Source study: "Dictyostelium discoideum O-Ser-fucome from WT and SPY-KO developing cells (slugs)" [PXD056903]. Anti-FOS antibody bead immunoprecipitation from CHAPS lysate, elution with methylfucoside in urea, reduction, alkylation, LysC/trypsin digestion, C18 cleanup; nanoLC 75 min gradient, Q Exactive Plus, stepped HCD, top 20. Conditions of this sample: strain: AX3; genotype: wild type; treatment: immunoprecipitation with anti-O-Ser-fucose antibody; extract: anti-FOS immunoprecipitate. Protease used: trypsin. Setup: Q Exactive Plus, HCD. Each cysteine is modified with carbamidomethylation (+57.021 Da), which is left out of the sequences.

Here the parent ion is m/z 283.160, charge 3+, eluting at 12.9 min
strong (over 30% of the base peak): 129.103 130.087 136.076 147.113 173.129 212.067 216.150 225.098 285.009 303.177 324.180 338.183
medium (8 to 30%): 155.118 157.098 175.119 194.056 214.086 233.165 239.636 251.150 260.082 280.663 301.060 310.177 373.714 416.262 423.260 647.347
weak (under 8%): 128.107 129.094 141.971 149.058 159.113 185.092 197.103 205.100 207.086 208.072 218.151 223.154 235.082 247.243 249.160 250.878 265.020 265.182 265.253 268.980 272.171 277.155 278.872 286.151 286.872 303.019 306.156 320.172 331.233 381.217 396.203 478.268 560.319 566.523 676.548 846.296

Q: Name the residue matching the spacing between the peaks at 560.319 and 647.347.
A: Taking the difference yields 87.028, in agreement with serine (S), residue mass 87.032.

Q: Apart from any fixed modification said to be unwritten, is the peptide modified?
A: Negative.

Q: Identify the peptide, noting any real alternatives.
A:
#1 TVSHLYK: almost certain

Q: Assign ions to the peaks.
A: y(1) +K at 147.113, y(2) +Y at 310.177, y(3) +L at 423.260, y(4) +H at 560.319, y(4)²⁺ at 280.663, y(5) +S at 647.347, y(5)²⁺ at 324.180, y(6)²⁺ +V at 373.714, y(1)-H2O at 129.103, y(1)-NH3 at 130.087, a(2) at 173.129, precursor-H2O³⁺ at 277.155, int(SHL-H2O) at 320.172, int(SHL) at 338.183, imm(Y) at 136.076